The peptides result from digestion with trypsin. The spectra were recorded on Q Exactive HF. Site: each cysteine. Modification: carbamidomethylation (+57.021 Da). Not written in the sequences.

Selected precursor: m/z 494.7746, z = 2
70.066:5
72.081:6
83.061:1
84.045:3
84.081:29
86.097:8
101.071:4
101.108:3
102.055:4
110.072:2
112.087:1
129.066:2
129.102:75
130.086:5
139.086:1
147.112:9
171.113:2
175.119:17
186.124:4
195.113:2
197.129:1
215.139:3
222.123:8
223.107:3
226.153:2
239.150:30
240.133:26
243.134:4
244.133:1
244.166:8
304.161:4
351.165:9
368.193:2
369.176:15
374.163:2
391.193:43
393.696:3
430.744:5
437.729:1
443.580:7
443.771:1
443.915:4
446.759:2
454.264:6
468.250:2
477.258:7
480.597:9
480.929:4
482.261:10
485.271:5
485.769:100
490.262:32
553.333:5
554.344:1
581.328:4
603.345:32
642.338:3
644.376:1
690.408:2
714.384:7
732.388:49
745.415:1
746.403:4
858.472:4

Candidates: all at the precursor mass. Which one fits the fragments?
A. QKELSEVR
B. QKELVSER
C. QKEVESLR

Candidate B, QKELVSER. Count of matched b and y ions: 5 for A, 7 for B and 5 for C.

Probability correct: 99%
Identified fragments:
* 175.119 = y1
* 304.161 = y2
* 391.193 = y3
* 490.262 = y4
* 603.345 = y5
* 732.388 = y6
* 430.744 = y7^2
* 374.163 = y3-17
* 714.384 = y6-18
* 239.150 = b2-18
* 240.133 = b2-17
* 368.193 = b3-18
* 369.176 = b3-17
* 482.261 = b4-17
* 581.328 = b5-17
* 101.071 = a1
* 485.769 = precursor-18^2
* 215.139 = internal EL-28
* 243.134 = internal EL
* 72.081 = imm. V
* 84.045 = imm. E-18
* 84.081 = imm. K-17
* 86.097 = imm. L/I
* 101.108 = imm. K
* 102.055 = imm. E
* 112.087 = imm. R-17